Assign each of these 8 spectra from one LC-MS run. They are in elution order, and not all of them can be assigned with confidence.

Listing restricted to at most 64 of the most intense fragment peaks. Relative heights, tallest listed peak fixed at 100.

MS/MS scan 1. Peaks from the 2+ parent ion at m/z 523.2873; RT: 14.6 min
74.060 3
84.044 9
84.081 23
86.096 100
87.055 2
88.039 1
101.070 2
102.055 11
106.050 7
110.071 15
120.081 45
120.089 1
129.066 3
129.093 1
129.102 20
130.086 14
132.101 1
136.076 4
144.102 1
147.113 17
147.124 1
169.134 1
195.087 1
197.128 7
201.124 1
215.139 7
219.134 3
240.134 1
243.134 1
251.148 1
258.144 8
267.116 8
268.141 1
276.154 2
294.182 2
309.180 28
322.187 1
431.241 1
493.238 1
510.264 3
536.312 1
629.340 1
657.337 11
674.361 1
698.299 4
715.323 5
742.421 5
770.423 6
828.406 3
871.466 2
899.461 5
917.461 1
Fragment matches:
86.096 immonium L/I
120.081 immonium F
84.081 immonium K-NH3
129.102 y1-H2O
147.113 y1
130.086 y1-NH3
102.055 immonium E
657.337 b5
84.044 a1
258.144 y2-H2O
215.139 int. EI-CO
770.423 b6
742.421 a6
899.461 b7
510.264 b4
101.070 immonium Q
276.154 y2
871.466 a7
243.134 int. EI
629.340 a5
268.141 b2
493.238 b4-NH3
536.312 y4
Ranked matches:
  [-17.0265]-QREIFLEK (likely)

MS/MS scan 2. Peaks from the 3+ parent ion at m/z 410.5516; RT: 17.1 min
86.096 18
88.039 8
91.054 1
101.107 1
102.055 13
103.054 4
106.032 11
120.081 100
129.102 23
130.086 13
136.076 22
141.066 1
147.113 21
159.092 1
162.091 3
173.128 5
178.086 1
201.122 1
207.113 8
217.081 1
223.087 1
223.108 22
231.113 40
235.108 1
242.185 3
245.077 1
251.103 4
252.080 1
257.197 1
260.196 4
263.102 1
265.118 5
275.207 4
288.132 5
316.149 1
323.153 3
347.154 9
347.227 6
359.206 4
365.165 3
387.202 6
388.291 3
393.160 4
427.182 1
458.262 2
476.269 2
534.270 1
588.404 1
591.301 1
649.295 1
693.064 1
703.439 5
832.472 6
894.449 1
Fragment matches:
120.081 immonium F
129.102 y1-H2O
223.108 int. SY-CO
136.076 immonium Y
147.113 y1
86.096 immonium L/I
130.086 y1-NH3
102.055 immonium E
88.039 immonium D
207.113 a2
832.472 y7
703.439 y6
173.128 int. SL-CO
275.207 y2
251.103 int. SY
242.185 int. LK
388.291 y3
257.197 y2-H2O
235.108 b2
588.404 y5
316.149 int. DSL
217.081 int. ED-CO
245.077 int. ED
101.107 immonium K
201.122 int. SL
Ranked matches:
  FSYEDSLLKK (very likely)
Mass error: -0.8 ppm; Bond coverage: 7 of 9

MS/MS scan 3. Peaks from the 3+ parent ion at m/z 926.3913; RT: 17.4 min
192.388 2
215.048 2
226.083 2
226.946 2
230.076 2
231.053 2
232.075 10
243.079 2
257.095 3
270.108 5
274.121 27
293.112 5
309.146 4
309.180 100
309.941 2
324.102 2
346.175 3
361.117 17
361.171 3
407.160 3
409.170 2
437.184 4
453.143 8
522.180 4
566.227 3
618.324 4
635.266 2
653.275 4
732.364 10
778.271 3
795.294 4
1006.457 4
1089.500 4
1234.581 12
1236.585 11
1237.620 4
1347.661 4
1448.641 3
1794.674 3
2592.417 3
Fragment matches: no assignments
Ranked matches: no reliable match

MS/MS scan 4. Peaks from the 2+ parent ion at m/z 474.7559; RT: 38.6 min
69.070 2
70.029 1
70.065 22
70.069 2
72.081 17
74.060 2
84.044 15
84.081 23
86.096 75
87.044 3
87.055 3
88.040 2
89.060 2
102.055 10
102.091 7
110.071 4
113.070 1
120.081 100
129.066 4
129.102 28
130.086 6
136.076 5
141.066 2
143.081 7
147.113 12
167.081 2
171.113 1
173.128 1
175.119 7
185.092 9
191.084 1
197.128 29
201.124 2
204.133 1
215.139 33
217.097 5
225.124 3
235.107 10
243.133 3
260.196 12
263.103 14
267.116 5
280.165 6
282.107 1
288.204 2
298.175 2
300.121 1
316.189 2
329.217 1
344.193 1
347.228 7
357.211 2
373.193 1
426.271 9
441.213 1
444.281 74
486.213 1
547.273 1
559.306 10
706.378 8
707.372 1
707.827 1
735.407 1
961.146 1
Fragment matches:
120.081 immonium F
86.096 immonium L/I
444.281 y4
215.139 a2
129.102 y1-H2O
84.081 immonium K-NH3
70.065 immonium P
84.044 immonium E-H2O
263.103 int. FD
147.113 y1
260.196 y2
559.306 y5
102.055 a1
235.107 int. FD-CO
426.271 y4-H2O
185.092 int. PS
706.378 y6
347.228 y3
130.086 y1-NH3
280.165 int. PSL-H2O
225.124 b2-H2O
243.133 b2
167.081 int. PS-H2O
298.175 int. PSL
201.124 int. SL
88.040 immonium D
173.128 int. SL-CO
329.217 y3-H2O
Ranked matches:
  ELFDPSLK (near certain)
Mass error: +0.9 ppm; Bond coverage: 6 of 7

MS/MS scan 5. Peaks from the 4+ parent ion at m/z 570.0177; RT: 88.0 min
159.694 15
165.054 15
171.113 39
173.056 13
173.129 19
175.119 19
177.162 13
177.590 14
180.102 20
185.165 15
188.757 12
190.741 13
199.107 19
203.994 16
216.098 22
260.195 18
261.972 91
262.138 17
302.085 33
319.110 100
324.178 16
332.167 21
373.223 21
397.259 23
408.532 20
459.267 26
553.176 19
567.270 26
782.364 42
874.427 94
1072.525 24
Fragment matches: no assignments
Ranked matches: none found

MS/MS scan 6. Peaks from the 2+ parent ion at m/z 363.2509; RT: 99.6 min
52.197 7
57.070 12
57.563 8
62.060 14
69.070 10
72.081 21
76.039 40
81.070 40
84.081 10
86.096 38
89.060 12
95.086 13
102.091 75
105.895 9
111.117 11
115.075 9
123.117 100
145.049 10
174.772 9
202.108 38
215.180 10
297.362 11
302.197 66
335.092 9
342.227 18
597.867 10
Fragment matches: no assignments
Ranked matches: unknown

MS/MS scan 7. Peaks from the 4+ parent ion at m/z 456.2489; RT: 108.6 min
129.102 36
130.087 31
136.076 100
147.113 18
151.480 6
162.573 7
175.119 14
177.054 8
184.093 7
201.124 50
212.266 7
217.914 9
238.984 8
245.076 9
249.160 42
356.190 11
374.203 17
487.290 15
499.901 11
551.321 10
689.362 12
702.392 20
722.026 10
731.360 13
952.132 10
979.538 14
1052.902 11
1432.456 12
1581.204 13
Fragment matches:
136.076 immonium Y
201.124 y5^3
129.102 y1-H2O
130.087 y1-NH3
702.392 y6
147.113 y1
374.203 b4
487.290 b5
731.360 b7
356.190 b4-H2O
245.076 int. ED
Ranked matches:
  KSASLEDIYLTHGFLK (very likely)
Mass error: -0.4 ppm; Bond coverage: 6 of 15; From protein: Triosephosphate isomerase (tpiA, P56076)

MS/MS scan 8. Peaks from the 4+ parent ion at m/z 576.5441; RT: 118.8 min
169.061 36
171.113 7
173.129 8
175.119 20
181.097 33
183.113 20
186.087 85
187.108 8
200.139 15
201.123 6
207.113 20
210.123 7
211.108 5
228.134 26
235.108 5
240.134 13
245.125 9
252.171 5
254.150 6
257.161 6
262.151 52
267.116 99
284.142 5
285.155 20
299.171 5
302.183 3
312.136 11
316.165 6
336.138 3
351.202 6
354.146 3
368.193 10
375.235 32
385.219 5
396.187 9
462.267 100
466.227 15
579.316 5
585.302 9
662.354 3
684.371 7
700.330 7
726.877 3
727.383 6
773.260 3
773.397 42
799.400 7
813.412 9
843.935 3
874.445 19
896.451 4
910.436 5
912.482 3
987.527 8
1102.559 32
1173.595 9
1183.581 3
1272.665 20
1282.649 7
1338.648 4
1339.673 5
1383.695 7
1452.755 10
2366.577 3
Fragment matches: no assignments
Ranked matches: no peptide assigned

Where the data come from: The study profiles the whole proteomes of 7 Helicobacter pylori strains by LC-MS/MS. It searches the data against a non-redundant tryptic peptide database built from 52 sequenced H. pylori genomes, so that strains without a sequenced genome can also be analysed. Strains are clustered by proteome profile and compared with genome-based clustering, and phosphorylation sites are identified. Recorded for this sample: organism: Helicobacter pylori. Proteolysis was carried out with trypsin.